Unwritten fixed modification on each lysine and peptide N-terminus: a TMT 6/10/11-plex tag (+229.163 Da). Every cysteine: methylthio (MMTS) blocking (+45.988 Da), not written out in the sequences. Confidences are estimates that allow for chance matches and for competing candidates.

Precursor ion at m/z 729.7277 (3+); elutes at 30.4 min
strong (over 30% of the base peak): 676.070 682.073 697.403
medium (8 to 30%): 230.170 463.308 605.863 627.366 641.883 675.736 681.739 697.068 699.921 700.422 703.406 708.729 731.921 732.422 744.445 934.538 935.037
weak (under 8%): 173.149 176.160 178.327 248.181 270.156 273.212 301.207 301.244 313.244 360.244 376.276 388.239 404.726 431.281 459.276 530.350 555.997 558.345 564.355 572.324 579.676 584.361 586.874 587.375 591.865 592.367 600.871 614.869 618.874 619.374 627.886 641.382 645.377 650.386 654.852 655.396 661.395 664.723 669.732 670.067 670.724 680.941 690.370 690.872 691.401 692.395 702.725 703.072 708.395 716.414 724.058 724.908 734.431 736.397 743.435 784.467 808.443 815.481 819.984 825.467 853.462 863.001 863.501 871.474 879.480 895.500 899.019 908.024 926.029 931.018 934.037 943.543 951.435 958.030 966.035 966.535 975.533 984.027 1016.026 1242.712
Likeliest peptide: ASAVS[Phospho]PEKAPM[Oxidation]TSK - 0.99
PTMs: phosphorylation on S5 and oxidation on M11; Molecular formula: C83[13C]12H163N19[15N]3O31PS; Error: -0.6 ppm; Share of listed intensity explained: 39%; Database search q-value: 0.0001; Organism: Mus musculus; Measured neutral mass: 2186.161 Da; Stretches of unproven order: P6-E7, P10-M11
Assigned peaks: 230.170 -> intact tag; 273.212 -> a1; 301.207 -> b1; 360.244 -> a2; 376.276 -> y1; 388.239 -> b2; 404.726 -> y5 2+; 431.281 -> a3; 459.276 -> b3; 463.308 -> y2; 530.350 -> a4; 558.345 -> b4; 564.355 -> y3; 586.874 -> y7-CH4SO 2+; 587.375 -> y7-CH4SO 2+ isotope; 605.863 -> b8-H3PO4 2+; 618.874 -> y7 2+; 619.374 -> y7 2+ isotope; 627.366 -> b5-H3PO4; 641.382 -> b9-H3PO4 2+; 641.883 -> b9-H3PO4 2+ isotope; 654.852 -> b8 2+; 690.370 -> b9 2+; 690.872 -> b9 2+ isotope; 697.068 -> prec-H3PO4 3+; 699.921 -> y9-CH4SO 2+; 700.422 -> y9-CH4SO 2+ isotope; 708.395 -> prec-CH4SO 3+; 724.058 -> prec-NH3 3+; 731.921 -> y9 2+; 732.422 -> y9 2+ isotope; 744.445 -> y5-CH4SO; 808.443 -> y5; 815.481 -> y6-CH4SO; 853.462 -> b7-H3PO4; 879.480 -> y6; 951.435 -> b7

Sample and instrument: Sample from Mus musculus. Conditions of this sample: strain: C57BL/6J; material: quadriceps muscle; extract: TiO2 phosphopeptide enrichment (acetyl-lysine flow-through); sex: male; mixed groups: young, aged, aged + Corylin, pooled reference. Proteolytic enzyme: trypsin. The instrument was Orbitrap Fusion Lumos.